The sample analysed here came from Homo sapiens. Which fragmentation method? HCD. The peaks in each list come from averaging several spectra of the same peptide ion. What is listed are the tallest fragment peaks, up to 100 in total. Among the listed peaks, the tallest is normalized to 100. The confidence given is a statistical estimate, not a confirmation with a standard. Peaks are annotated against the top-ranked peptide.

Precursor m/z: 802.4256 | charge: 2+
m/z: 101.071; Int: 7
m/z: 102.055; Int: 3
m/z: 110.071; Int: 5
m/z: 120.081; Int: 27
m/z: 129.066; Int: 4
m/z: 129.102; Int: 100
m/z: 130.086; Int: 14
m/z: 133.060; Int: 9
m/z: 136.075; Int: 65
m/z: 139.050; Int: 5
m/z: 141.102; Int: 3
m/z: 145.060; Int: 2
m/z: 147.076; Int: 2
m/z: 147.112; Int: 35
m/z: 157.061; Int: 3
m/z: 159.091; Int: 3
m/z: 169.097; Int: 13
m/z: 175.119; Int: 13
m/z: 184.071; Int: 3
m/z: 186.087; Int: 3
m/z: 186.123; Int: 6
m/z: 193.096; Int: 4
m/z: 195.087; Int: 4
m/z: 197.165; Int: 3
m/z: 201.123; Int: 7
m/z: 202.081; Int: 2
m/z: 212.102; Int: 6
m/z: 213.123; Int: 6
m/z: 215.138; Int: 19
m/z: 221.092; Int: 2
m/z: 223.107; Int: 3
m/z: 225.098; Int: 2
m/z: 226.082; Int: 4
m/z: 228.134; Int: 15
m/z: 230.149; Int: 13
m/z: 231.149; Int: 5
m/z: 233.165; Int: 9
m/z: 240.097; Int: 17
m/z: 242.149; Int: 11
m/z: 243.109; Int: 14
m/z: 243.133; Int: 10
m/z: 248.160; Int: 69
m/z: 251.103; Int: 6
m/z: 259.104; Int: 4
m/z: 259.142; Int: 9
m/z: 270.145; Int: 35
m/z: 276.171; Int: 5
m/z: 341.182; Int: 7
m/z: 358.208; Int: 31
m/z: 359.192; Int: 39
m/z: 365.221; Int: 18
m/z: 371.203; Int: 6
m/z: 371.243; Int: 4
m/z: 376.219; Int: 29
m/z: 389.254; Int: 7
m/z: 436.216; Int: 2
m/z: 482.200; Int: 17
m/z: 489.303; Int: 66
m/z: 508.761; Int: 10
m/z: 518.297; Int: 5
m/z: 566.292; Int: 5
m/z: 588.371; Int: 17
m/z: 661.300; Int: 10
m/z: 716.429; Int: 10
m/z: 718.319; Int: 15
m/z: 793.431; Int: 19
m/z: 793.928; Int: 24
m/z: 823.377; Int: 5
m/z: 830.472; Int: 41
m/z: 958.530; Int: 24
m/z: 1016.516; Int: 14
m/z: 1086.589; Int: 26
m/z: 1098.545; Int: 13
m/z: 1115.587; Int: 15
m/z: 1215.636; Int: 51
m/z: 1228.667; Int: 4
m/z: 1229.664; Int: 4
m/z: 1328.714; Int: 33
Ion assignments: 147.112 y_1 +K | 248.160 y_2 +T | 376.219 y_3 +Q | 489.303 y_4 +L | 588.371 y_5 +V | 716.429 y_6 +Q | 830.472 y_7 +N | 958.530 y_8 +Q | 1086.589 y_9 +Q | 1215.636 y_10 +E | 1328.714 y_11 +L | 129.102 y_1-H2O | 130.086 y_1-NH3 | 230.149 y_2-H2O | 358.208 y_3-H2O | 359.192 y_3-NH3 | 259.104 b_2-NH3 | 371.203 b_3-H2O | 101.071 a_1 | 215.138 internal LE-CO | 228.134 internal QV | 242.149 internal LQ | 243.109 internal QN | 243.133 internal LE | 102.055 imm. E | 120.081 imm. F
Candidate: QFLEQQNQVLQTK, near certain
Molecular formula: C70H114N20O23
Share of listed intensity explained: 61%
Bond coverage: 11 of 12